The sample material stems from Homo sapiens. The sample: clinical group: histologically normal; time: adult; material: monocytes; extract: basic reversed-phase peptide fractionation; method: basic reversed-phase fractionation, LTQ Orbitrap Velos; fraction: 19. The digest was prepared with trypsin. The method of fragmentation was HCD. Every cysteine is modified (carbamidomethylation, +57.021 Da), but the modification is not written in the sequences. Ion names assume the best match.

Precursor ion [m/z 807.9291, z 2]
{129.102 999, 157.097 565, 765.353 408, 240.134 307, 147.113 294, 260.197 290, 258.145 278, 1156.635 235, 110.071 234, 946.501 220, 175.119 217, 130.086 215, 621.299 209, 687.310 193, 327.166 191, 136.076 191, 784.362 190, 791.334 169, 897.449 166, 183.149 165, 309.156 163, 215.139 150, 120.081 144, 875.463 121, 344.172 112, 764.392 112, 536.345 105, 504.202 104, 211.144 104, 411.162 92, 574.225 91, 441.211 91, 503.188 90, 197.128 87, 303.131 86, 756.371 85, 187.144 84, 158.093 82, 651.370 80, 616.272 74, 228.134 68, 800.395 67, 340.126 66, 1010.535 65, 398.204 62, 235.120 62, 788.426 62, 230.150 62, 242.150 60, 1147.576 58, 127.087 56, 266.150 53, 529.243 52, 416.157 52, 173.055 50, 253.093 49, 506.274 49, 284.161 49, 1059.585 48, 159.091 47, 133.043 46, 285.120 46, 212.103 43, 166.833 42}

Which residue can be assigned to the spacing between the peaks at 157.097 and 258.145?
The step is 101.048; threonine (T) has residue mass 101.048 and matches it.

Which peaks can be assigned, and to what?
129.102 a1+ | 157.097 b1+ | 240.134 b2-H2O+ | 147.113 y1+ | 260.197 y2+ | 258.145 b2+ | 1156.635 y10+ | 110.071 imm H | 946.501 y8+ | 130.086 y1-NH3+ | 621.299 int PLASHD | 327.166 b3-H2O+ | 136.076 imm Y | 183.149 int PL-CO | 875.463 y7+ | 536.345 y4+ | 211.144 int PL | 411.162 int ASHD | 441.211 b4-H2O+ | 503.188 int SHDY | 303.131 int TSN | 651.370 y5+ | 340.126 int SHD | 788.426 y6+ | 230.150 a2+ | 529.243 int HDYI | 416.157 int HDY | 253.093 int HD | 506.274 int PLASH | 1059.585 y9+ | 285.120 int TSN-H2O | 212.103 int NP

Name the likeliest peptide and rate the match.
(+43.01)-LTSNPLASHDYILK, 0.99

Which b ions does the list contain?
b1 and b2.

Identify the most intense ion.
m/z 129.102, ion a1+, the first residue (L), charge 1+, minus CO.

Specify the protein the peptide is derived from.
Endoplasmic reticulum-Golgi intermediate compartment protein 1 (ERGIC1, Q969X5), residues 177 to 190.

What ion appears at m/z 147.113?
m/z 147.113 is labelled y1+, which refers to the last residue (K), charge 1+.